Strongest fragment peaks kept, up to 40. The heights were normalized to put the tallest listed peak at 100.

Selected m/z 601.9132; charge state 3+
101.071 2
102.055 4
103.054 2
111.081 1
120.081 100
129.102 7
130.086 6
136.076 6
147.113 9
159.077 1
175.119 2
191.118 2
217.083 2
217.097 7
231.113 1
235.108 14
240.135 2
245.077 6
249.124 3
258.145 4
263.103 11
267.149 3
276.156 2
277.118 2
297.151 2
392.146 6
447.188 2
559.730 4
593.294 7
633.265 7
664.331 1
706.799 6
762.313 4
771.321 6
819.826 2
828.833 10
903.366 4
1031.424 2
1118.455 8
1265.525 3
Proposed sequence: unknown

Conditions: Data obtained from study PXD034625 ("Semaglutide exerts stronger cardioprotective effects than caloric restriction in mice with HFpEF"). Material from Mus musculus was analysed. Sample conditions: material: blood plasma. Digestion protease: trypsin. Fragmentation technique: HCD.